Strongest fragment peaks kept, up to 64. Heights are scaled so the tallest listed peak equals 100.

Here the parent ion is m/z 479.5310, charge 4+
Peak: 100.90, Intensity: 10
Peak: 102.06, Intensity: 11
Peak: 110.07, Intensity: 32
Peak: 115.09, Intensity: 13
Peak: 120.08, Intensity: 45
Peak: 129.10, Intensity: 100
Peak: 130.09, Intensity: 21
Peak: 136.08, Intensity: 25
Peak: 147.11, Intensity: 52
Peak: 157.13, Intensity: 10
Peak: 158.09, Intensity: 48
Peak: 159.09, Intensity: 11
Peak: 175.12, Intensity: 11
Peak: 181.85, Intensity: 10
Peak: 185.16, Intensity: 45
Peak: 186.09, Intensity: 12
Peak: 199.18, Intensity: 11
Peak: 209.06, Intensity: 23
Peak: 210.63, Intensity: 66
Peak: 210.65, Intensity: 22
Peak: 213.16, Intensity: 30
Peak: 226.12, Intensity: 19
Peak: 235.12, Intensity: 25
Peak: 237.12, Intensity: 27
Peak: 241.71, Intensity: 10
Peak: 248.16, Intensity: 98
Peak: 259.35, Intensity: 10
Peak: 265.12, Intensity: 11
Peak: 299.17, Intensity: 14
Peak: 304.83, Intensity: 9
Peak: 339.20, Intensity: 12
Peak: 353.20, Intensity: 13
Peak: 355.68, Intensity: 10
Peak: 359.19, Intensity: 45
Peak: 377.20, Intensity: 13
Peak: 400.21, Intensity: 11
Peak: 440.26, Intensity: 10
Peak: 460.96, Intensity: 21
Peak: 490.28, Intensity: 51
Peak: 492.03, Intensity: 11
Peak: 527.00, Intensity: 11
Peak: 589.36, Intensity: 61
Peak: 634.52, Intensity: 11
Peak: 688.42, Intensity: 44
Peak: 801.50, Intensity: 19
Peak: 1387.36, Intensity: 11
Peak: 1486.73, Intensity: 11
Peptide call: NALPHLKDPQIVVIETK [99%]
Modified residues: none | Formula: C87H147N23O25 | Calculated mass: 1914.0938 Da | Precursor mass error: +0.5 ppm | Share of listed intensity explained: 61% | Bonds covered: 8 of 16 | From protein: Inositol 2-dehydrogenase/D-chiro-inositol 3-dehydrogenase (iolG, P26935) | Position in protein: 202-218 | Protein's organism: Bacillus subtilis | Observed mass: 1914.095 Da
Fragment ions: y1+ = 147.11, y2+ = 248.16, y3+ = 377.20, y4+ = 490.28, y5+ = 589.36, y6+ = 688.42, b2+ = 186.09, b3+ = 299.17, y1-H2O+ = 129.10, y1-NH3+ = 130.09, y3-H2O+ = 359.19, a2+ = 158.09, int IV-CO = 185.16, int IV = 213.16, int PQ = 226.12, int PH = 235.12, int PQI = 339.20, imm(E) = 102.06, imm(H) = 110.07

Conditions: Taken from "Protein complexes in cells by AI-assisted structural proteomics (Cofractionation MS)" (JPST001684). The sample under study is from Bacillus subtilis subsp. subtilis str. 168. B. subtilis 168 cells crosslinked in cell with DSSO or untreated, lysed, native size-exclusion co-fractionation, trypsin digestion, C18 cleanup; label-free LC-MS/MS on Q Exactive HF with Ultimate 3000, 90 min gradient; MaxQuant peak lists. Recorded for this sample: strain: 168. Protease: trypsin.